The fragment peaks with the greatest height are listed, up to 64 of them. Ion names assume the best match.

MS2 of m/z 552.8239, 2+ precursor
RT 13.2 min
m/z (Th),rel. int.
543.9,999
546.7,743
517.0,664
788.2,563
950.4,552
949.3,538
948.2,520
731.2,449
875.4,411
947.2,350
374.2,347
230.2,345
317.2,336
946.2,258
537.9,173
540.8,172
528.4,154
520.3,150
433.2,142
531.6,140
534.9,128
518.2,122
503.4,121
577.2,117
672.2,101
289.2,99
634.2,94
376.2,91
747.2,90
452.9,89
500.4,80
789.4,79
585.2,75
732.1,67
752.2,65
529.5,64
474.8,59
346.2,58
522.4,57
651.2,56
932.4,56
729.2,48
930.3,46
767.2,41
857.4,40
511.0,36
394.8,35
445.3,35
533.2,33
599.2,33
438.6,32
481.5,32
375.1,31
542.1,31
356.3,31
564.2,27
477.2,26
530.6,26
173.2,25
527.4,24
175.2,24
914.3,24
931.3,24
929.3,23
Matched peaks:
a(1) or y(4)(2+): 289.2
b(1): 317.2
a(2): 346.2
b(2)-H2O: 356.3
b(2): 374.2
b(2) M+1: 375.1
y(1): 376.2
y(7)(2+): 394.8
y(2): 433.2
y(3)-NH3: 503.4
y(3): 520.3
b(4): 528.4
b(4) M+1: 529.5
prec-H2O(2+): 543.9
y(4): 577.2
b(5): 585.2
y(5): 634.2
b(6): 672.2
b(7): 729.2
y(6): 731.2
y(6) M+1: 732.1
y(7): 788.2
y(7) M+1: 789.4
First choice: [+229.1629]-SGPGGSGK[+229.1629], 99%
Mods: a TMT 6/10/11-plex tag on the N-terminus and a TMT 6/10/11-plex tag on K8 | Chemical formula: C41[13C]8H83N11[15N]2O15 | Calculated mass: 1103.6341 Da | Intensity explained: 40% | Backbone bonds with an ion: 7 of 7 | Protein match: Ankyrin repeat domain-containing protein 13C (Ankrd13c, Q3UX43) | Residues: 43-50 | Species: Mus musculus | Observed mass: 1103.633 Da | Order taken from the database: none

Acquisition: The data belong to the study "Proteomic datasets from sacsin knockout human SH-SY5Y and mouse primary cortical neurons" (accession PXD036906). The sample material stems from Mus musculus. Peptides were produced with trypsin as the protease. The data were collected using CID fragmentation. The fragment scans are low resolution (about ±0.5 m/z).